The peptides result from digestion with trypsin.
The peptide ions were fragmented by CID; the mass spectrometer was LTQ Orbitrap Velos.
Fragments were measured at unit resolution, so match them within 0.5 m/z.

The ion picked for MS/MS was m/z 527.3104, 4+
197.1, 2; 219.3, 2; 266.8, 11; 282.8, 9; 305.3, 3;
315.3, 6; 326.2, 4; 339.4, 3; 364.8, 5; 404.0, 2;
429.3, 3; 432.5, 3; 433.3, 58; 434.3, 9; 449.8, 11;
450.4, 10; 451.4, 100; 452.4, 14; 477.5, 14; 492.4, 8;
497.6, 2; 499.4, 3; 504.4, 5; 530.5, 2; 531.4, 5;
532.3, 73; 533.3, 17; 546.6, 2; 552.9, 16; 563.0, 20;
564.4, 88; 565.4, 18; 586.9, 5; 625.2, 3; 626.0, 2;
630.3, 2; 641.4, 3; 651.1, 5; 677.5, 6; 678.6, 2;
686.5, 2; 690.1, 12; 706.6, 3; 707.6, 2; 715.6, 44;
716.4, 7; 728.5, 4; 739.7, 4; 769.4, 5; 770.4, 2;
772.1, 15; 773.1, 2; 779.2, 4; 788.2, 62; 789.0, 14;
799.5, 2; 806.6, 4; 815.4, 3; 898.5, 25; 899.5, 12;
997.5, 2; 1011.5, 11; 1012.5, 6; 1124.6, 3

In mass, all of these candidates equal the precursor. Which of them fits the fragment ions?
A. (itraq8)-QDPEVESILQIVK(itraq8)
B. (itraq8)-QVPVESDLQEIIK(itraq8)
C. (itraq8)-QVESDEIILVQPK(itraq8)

B

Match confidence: very strong
Fragment assignments: 451.4 (y1) | 564.4 (y2) | 282.8 (y2++) | 677.5 (y3) | 339.4 (y3++) | 806.6 (y4) | 690.1 (y9++) | 739.7 (y10++) | 788.2 (y11++) | 433.3 (b1) | 532.3 (b2) | 266.8 (b2++) | 728.5 (b4) | 530.5 (b7++) | 586.9 (b8++) | 651.1 (b9++) | 715.6 (b10++) | 772.1 (b11++) | 504.4 (a2) | 434.3 (b1 isotope) | 452.4 (y1 isotope) | 533.3 (b2 isotope) | 565.4 (y2 isotope) | 678.6 (y3 isotope)